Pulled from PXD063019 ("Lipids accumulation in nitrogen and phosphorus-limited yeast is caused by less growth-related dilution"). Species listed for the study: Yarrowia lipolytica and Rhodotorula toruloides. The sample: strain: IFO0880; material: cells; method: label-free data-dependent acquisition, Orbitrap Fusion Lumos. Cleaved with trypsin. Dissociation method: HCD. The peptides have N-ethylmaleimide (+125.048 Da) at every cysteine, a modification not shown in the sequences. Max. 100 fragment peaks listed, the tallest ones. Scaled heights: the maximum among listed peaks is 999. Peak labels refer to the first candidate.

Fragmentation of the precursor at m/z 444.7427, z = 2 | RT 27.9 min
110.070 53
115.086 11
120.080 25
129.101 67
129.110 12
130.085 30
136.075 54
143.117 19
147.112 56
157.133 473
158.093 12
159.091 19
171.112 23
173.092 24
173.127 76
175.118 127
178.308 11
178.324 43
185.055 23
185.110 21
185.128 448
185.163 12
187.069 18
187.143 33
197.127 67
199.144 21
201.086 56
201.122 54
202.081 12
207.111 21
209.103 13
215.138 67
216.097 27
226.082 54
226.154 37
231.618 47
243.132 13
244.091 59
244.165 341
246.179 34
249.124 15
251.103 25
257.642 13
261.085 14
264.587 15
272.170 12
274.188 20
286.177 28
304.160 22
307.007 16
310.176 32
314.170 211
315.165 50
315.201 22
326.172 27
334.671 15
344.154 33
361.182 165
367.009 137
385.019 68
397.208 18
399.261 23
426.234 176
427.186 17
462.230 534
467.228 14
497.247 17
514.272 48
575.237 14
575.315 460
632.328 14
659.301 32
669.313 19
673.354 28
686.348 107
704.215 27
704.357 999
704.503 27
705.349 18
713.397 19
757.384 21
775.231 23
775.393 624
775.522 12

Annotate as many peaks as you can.
| m/z | ion |
|---|---|
| 704.357 | y6+ |
| 775.393 | y7+ |
| 462.230 | y4+ |
| 157.133 | a2+ |
| 575.315 | y5+ |
| 185.128 | b2+ |
| 314.170 | b3+ |
| 361.182 | y3+ |
| 175.118 | y1+ |
| 686.348 | y6-H2O+ |
| 215.138 | int. IT |
| 197.127 | int. IT-H2O |
| 201.086 | int. AE |
| 231.618 | y4++ |
| 344.154 | y3-NH3+ |
| 187.143 | int. IT-CO |
| 286.177 | a3+ |
| 173.092 | int. AE-CO |
| 304.160 | y2+ |
| 757.384 | y7-H2O+ |
| 187.069 | int. GE |
| 243.132 | int. EI |
| 158.093 | y1-NH3+ |

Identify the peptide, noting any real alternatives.
LAEITGER
Match confidence: confident

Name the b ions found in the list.
b2 and b3.

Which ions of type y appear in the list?
y1, y2, y3, y4, y5, y6 and y7.